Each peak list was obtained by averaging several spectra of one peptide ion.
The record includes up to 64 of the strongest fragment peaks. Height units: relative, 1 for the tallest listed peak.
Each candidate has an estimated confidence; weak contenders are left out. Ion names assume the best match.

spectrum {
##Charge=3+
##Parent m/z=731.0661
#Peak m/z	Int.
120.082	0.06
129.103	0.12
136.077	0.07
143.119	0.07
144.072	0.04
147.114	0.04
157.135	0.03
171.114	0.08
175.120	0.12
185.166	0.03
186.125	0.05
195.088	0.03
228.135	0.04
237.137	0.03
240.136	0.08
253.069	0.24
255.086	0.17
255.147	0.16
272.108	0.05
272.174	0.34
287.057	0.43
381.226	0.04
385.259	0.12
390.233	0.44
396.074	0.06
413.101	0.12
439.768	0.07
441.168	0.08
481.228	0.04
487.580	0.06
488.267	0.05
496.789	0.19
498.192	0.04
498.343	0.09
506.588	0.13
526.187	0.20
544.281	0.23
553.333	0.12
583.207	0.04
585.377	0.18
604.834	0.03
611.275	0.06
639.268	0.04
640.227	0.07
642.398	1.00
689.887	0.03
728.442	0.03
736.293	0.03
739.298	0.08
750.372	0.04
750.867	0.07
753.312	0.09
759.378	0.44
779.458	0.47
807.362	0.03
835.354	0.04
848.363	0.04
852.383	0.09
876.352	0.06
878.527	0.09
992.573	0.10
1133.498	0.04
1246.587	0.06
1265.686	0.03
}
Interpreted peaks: y(1) 175.120, y(2) 272.174, y(3) 385.259, y(4) 498.343, y(5) 585.377, y(6) 642.398, y(7) 779.458, y(7)^2 390.233, y(8) 878.527, y(8)^2 439.768, y(9) 992.573, y(9)^2 496.789, y(10)^2 553.333, y(11)^2 604.834, y(12) 1265.686, y(13)^2 689.887, b(2) 171.114, y(2)-NH3 255.147, y(7)-H2O^2 381.226, a(2) 143.119, internal-HG 195.088, internal-IN 228.135, internal-VH 237.137
Ranked matches:
#1 AVLEM[Oxidation]PRLGCINVHGSLLPR - 0.95
Modified residues: oxidation on M5 | Matched intensity: 51% | Protein's organism: Escherichia coli

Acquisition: The material is from Escherichia coli. Ions fragmented via HCD.